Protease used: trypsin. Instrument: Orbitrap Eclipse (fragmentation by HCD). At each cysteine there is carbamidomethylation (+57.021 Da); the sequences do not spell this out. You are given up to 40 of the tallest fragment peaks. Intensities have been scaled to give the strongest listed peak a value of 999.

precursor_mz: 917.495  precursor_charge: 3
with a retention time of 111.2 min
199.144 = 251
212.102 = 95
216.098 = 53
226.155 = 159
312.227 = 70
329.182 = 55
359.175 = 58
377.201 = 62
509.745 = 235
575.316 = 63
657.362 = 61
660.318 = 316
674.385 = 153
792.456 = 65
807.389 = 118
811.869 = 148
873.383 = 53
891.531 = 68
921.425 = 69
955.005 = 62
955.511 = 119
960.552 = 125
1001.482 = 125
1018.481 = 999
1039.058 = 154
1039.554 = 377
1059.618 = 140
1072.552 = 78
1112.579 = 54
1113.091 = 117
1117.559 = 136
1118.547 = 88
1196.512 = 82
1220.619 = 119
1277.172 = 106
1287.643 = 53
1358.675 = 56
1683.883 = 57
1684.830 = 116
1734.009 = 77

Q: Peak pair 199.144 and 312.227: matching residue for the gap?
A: The step is 113.083; leucine or isoleucine (L/I) has residue mass 113.084 and matches it.

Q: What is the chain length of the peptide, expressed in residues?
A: Length: 25 residues.

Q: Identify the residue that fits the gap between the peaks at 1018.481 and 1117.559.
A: Difference 99.078, in line with valine (V) (residue mass 99.068).

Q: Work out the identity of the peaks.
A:
y_3: 377.201
y_6: 660.318
y_7: 807.389
y_8: 921.425
y_9: 1018.481
y_9(2+): 509.745
y_10: 1117.559
y_12: 1358.675
y_17(2+): 955.005
y_19(2+): 1039.058
y_20(2+): 1112.579
b_2: 199.144
b_3: 312.227
b_6: 674.385
b_6-17: 657.362
int. PN: 212.102
int. TN: 216.098
int. PK: 226.155
int. ITN: 329.182
y_17(2+) M+1: 955.511
y_19(2+) M+1: 1039.554
y_20(2+) M+1: 1113.091

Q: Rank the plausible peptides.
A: {"VVITNFPAPKPLDIQVPNFPADETK": "firm"}

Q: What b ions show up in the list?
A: b2, b3 and b6.

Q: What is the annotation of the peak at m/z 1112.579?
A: Peak at m/z 1112.579, assigned y_20(2+): the last 20 residues (FPAPKPLDIQVPNFPADETK), charge 2+.